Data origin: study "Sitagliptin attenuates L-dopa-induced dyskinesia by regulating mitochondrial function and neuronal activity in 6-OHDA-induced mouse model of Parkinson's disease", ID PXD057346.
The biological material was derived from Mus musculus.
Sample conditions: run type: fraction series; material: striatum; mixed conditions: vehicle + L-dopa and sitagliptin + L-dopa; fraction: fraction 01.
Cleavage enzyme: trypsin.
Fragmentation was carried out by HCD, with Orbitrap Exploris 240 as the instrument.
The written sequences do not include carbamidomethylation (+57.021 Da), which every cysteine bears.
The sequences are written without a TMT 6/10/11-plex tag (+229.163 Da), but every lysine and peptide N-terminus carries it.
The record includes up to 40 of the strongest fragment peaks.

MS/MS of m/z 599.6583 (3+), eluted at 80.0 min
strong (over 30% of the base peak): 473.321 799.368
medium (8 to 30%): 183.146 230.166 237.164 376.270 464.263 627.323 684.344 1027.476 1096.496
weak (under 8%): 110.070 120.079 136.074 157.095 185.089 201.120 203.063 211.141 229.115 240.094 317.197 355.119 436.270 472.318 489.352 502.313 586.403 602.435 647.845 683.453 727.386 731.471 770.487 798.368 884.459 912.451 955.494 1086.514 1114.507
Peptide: SFYGDLDSPLPK [near certain]
Modified residues: only the fixed ones
Chemical formula: C78[13C]8H131N15[15N]2O24
Theoretical neutral mass: 1795.9762 Da
Error: -12.9 ppm
Intensity explained: 93%
Protein: Microtubule cross-linking factor 3 (Mtcl3, Q6NZL0)
Protein positions: 560-571
Taxon: Mus musculus
Assignments:
y1: 376.270
y2: 473.321
y2++: 237.164
y3: 586.403
y4: 683.453
y5: 770.487
b1: 317.197
b2: 464.263
b3: 627.323
b4: 684.344
b5: 799.368
b6: 912.451
b7: 1027.476
b8: 1114.507
b8-H2O: 1096.496
a2: 436.270
a6: 884.459
a8: 1086.514
SP-CO internal: 157.095
PL-CO internal: 183.146
SP internal: 185.089
DL-CO internal: 201.120
DS internal: 203.063
PL internal: 211.141
DL internal: 229.115
Imm-F: 120.079
Imm-Y: 136.074
intact tag: 230.166